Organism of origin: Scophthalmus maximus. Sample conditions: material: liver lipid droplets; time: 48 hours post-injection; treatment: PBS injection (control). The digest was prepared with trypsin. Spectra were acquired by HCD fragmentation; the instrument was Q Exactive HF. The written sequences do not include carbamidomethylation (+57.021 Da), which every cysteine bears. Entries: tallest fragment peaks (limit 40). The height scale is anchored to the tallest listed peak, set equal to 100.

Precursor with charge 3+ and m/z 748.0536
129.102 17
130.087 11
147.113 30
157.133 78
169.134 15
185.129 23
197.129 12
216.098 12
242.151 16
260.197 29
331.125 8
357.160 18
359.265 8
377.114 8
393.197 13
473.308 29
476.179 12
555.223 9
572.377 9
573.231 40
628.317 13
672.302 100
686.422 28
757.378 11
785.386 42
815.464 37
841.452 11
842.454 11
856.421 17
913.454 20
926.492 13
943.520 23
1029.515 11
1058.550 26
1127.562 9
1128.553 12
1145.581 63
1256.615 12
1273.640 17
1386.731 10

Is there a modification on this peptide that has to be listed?
No, none to report.

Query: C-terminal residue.
The residue is lysine (K).

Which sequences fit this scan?
AIPVCSEVLQSDQENVNVLK
Match confidence: secure, 99%

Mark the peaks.
672.30 (PVCSEV internal) | 157.13 (a2) | 1145.58 (y10) | 573.23 (PVCSE internal) | 815.46 (y7) | 147.11 (y1) | 260.20 (y2) | 473.31 (y4) | 686.42 (y6) | 1058.55 (y9) | 943.52 (y8) | 185.13 (b2) | 357.16 (PVC internal) | 856.42 (b8) | 1273.64 (y11) | 129.10 (y1-H2O) | 242.15 (LQ internal) | 169.13 (PV-CO internal) | 926.49 (y8-NH3) | 628.32 (b6) | 216.10 (QS internal) | 197.13 (PV internal) | 1256.62 (y11-NH3) | 1128.55 (y10-NH3) | 476.18 (VCSE internal) | 130.09 (y1-NH3) | 1029.52 (y18++) | 1386.73 (y12) | 572.38 (y5) | 1127.56 (y10-H2O) | 331.13 (QSD internal) | 359.27 (y3) | 377.11 (CSE internal)